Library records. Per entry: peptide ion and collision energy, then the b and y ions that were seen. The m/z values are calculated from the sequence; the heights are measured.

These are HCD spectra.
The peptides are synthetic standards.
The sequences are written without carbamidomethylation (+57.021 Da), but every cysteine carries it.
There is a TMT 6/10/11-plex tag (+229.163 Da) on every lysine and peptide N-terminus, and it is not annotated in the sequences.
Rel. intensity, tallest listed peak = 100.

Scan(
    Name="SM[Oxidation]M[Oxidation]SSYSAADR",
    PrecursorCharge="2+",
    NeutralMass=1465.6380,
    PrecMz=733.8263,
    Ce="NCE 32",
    mz=[175.12, 290.15, 317.20, 361.18, 432.22, 464.24, 519.25, 611.27, 682.32, 698.31, 769.35, 785.34, 856.38, 948.40, 1003.41, 1035.43, 1106.47, 1177.51, 1292.53],
    intensity=[100, 3, 16, 3, 5, 6, 5, 4, 5, 4, 16, 5, 13, 5, 3, 5, 5, 5, 17],
    ion=["y1", "y2", "b1", "y3", "y4", "b2", "y5", "b3", "y6", "b4", "y7", "b5", "y8", "b6", "y9", "b7", "b8", "b9", "b10"]
)

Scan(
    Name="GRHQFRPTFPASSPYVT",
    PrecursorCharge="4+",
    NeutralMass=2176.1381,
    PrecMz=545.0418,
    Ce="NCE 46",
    mz=[110.07, 120.07, 219.13, 222.15, 287.19, 290.68, 354.71, 403.90, 428.24, 443.29, 452.92, 485.27, 506.29, 508.95, 537.96, 554.82, 566.97, 605.34, 678.88, 708.41, 727.40, 762.92, 806.44, 849.95, 855.48],
    intensity=[22, 100, 25, 11, 4, 5, 2, 7, 4, 23, 29, 92, 15, 65, 43, 4, 13, 9, 20, 3, 10, 28, 17, 6, 3],
    ion=["imm H", "y1", "y2", "b2 2+", "b1", "b3 2+", "b4 2+", "b8 3+", "b5 2+", "b2", "b9 3+", "b10 3+", "b6 2+", "b11 3+", "b12 3+", "b7 2+", "b13 3+", "b8 2+", "b9 2+", "b4", "b10 2+", "b11 2+", "b12 2+", "b13 2+", "b5"]
)

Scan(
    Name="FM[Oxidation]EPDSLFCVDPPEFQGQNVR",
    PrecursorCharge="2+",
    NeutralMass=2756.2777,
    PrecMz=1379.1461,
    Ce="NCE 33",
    mz=[175.12, 377.24, 524.27, 573.31, 653.32, 701.37, 848.44, 865.40, 952.43, 1065.51, 1074.53, 1171.59, 1212.58, 1286.61, 1586.71],
    intensity=[2, 5, 2, 2, 7, 2, 4, 8, 2, 2, 2, 100, 2, 2, 11],
    ion=["y1", "b1", "b2", "y5", "b3", "y6", "y7", "b5", "b6", "b7", "y9", "y10", "b8", "y11", "b11"]
)

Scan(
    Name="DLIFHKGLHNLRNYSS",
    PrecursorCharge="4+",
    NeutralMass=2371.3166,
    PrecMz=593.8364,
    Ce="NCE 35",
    mz=[106.05, 193.08, 345.20, 404.92, 423.93, 428.25, 458.28, 461.62, 495.74, 506.62, 507.31, 545.32, 552.30, 571.37, 583.02, 601.33, 606.88, 626.29, 635.05, 635.39, 673.07, 676.72, 691.93, 718.43, 727.42, 756.43, 759.42, 827.95, 853.42, 901.49, 990.48, 1160.58],
    intensity=[26, 15, 36, 49, 100, 21, 58, 31, 36, 5, 35, 38, 20, 82, 11, 10, 28, 13, 9, 45, 19, 8, 57, 89, 11, 14, 33, 15, 64, 11, 37, 17],
    ion=["y1", "y2", "b1", "b6 3+", "b7 3+", "b5 2+", "b2", "b8 3+", "y8 2+", "y11 3+", "b9 3+", "b10 3+", "y12 3+", "b3", "b11 3+", "y13 3+", "b6 2+", "y5", "b12 3+", "b7 2+", "b13 3+", "y15 3+", "b8 2+", "b4", "b14 3+", "b15 3+", "y11 2+", "y12 2+", "y7", "y13 2+", "y8", "y10"]
)

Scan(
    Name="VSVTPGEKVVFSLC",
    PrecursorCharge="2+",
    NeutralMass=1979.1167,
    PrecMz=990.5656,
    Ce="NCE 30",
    mz=[179.05, 292.13, 329.24, 416.27, 515.34, 616.39, 628.88, 678.42, 682.88, 727.95, 801.49, 845.00, 899.50, 901.55, 1081.63, 1256.76, 1364.74, 1465.79, 1564.86, 1651.89],
    intensity=[12, 8, 59, 28, 46, 83, 25, 51, 7, 77, 76, 100, 13, 71, 9, 8, 57, 22, 7, 23],
    ion=["y1", "y2", "b1", "b2", "b3", "b4", "b8 2+", "b9 2+", "y10 2+", "b10 2+", "b11 2+", "b12 2+", "b7", "b13 2+", "y7", "b8", "y10", "y11", "y12", "y13"]
)

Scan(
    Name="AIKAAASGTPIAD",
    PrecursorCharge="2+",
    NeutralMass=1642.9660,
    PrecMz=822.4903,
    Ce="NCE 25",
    mz=[205.08, 301.21, 414.29, 415.22, 492.83, 516.27, 536.35, 564.86, 573.29, 615.38, 660.32, 663.91, 720.45, 731.36, 755.97, 771.55, 802.39, 842.59, 913.62, 984.66, 1071.69, 1128.71, 1229.76, 1343.77],
    intensity=[1, 3, 2, 48, 7, 2, 7, 5, 1, 80, 3, 2, 100, 2, 96, 2, 1, 2, 5, 5, 4, 3, 32, 1],
    ion=["y2", "b1", "b2", "y4", "b6 2+", "y5", "b7 2+", "b8 2+", "y6", "b9 2+", "y7", "b10 2+", "b11 2+", "y8", "b12 2+", "b3", "y9", "b4", "b5", "b6", "b7", "b8", "b9", "y12"]
)